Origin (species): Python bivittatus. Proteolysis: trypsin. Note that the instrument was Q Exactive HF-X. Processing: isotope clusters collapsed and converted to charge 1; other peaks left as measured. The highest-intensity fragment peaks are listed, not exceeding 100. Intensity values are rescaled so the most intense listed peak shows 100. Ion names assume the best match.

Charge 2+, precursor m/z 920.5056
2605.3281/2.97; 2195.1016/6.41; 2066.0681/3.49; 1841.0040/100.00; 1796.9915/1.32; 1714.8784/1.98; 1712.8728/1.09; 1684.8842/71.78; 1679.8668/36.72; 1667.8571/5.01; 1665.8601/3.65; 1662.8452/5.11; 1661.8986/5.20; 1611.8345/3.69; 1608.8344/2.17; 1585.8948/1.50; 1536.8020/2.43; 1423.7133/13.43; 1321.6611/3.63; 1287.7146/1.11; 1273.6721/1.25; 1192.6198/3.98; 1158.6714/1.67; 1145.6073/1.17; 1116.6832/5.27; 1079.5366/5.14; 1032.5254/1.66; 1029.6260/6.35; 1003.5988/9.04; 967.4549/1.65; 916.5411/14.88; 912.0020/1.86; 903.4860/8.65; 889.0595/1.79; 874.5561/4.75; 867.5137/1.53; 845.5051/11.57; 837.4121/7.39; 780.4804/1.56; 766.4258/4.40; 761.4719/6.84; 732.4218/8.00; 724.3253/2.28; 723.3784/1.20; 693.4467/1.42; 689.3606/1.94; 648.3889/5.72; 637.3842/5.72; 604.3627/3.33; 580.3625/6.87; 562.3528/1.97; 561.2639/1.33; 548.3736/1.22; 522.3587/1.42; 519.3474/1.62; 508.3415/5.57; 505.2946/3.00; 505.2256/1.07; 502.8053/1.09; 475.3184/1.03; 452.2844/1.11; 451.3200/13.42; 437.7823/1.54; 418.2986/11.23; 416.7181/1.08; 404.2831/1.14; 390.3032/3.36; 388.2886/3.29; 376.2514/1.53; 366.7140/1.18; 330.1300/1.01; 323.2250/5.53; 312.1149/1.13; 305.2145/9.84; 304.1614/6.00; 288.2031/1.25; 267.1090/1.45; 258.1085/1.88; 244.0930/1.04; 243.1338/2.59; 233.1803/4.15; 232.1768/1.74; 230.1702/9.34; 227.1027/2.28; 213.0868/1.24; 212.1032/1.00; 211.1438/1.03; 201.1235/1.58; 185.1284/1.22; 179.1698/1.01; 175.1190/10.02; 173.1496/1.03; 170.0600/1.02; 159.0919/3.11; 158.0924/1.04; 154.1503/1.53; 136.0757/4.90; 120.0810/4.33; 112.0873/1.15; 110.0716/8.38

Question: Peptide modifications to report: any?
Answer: Yes. Modification entry: a TMTpro tag on the N-terminus.

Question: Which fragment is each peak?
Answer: y1 at 175.1190, y2 at 304.1614, y4 at 561.2639, y5 at 724.3253, y6 at 837.4121, y8 at 1079.5366, y9 at 1192.6198, y10 at 1321.6611, b1 at 418.2986, b2 at 519.3474, b3 at 648.3889, b4 at 761.4719, b5 at 874.5561, b6 at 1003.5988, b7 at 1116.6832, y1-NH3 at 158.0924, a1 at 390.3032, immonium R-NH3 at 112.0873, immonium Y at 136.0757, tag ion at 305.2145

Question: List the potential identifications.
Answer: (+304.21)-LTELLELYQEER 99%

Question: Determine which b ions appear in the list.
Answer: b1, b2, b3, b4, b5, b6 and b7.

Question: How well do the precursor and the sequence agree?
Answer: Theoretical m/z = 920.5048, thus error = +0.9 ppm.